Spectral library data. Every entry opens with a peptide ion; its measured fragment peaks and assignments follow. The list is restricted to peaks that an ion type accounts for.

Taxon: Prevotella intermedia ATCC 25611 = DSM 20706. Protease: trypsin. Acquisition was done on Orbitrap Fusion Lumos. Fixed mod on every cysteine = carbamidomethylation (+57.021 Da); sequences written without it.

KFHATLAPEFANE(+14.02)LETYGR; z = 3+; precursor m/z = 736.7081
(110.071 11) imm. H
(120.080 56) imm. F
(136.075 17) imm. Y
(175.119 8) y1
(199.107 14) int PE-CO
(209.103 9) int HA
(227.102 41) int PE
(230.113 11) int NE(+14.02)-CO
(232.140 13) y2
(258.108 7) int NE(+14.02)
(285.135 12) int FH
(356.171 6) int FHA
(374.171 18) int PEF
(385.221 8) b7++
(395.204 16) y3
(433.748 13) b8++
(445.207 9) int APEF
(484.270 12) b4
(496.251 44) y4
(498.269 21) b9++
(559.251 7) int PEFAN
(571.804 17) b10++
(607.283 12) y5-H2O
(607.324 11) b11++
(625.294 93) y5
(664.341 9) b12++
(680.389 6) b6-H2O
(698.399 19) b6
(702.310 8) int PEFANE(+14.02)
(711.831 8) y12-NH3++
(720.364 9) y6-H2O
(727.363 8) b13-NH3++
(738.378 100) y6
(741.442 11) a7
(751.424 17) b7-H2O
(752.416 9) b7-NH3
(769.436 73) b7
(881.436 37) y7
(978.456 10) y8-NH3
(995.485 53) y8
(1049.491 16) y9-NH3
(1066.517 41) y9
(1142.602 15) b10
(1196.558 12) y10-NH3
(1213.596 27) y10
(1327.680 10) b12
(1342.628 10) y11
Match confidence: probable, 90%

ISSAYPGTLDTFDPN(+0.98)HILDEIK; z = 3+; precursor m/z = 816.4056
(129.102 9) y1-H2O
(136.076 49) imm. Y
(147.113 17) y1
(155.081 18) int PG
(173.128 21) a2
(183.113 13) b2-H2O
(201.123 22) b2
(228.098 27) int SSA-H2O
(238.119 14) int PGT-H2O
(246.109 29) int SSA
(256.129 31) int PGT
(260.197 18) y2
(270.145 34) b3-H2O
(322.140 8) int SAY
(341.182 35) b4-H2O
(364.151 12) int DTF
(369.214 17) int PGTL
(371.229 11) y3-H2O
(389.240 12) y3
(409.172 32) int SSAY
(477.233 12) int LDTF
(484.241 44) int PGTLD
(504.266 16) y4
(540.290 19) y9++
(617.351 19) y5
(691.340 10) int PN(+0.98)HILD
(730.435 15) y6
(867.495 32) y7
(914.952 14) y16++
(954.475 22) y17-H2O++
(963.480 100) y17++
(1079.575 99) y9
(1194.598 29) y10
(1341.668 18) y11
(1442.717 24) y12
(1539.742 9) y13-H2O
(1557.750 24) y13
(1925.962 10) y17
Match confidence: confident, 98%

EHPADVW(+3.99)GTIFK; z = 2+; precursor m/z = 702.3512
(110.071 9) imm. H
(120.081 5) imm. F
(129.102 6) y1-H2O
(130.086 3) y1-NH3
(141.102 2) int PA-CO
(147.113 7) y1
(159.092 3) imm. W
(169.097 3) int PA
(239.114 13) a2
(249.098 71) b2-H2O
(267.109 89) b2
(276.171 2) y2-H2O
(284.124 9) int PAD
(294.181 15) y2
(346.151 2) b3-H2O
(364.162 2) b3
(383.193 7) int PADV
(407.265 3) y3
(508.314 3) y4
(532.216 4) b5-H2O
(550.227 2) b5
(560.295 2) y10-H2O++
(565.335 11) y5
(569.301 11) y10++
(573.268 7) int PADVW(+3.99)
(628.825 5) y11-H2O++
(631.284 4) b6-H2O
(637.830 4) y11++
(649.298 3) b6
(693.347 6) precursor-H2O++
(738.385 3) y6-NH3
(755.409 10) y6
(836.468 2) y7-H2O
(854.477 10) y7
(969.504 10) y8
(979.428 5) b9-H2O
(997.437 3) b9
(1040.541 12) y9
(1092.510 2) b10-H2O
(1119.583 14) y10-H2O
(1137.593 100) y10
Match confidence: probable, 90%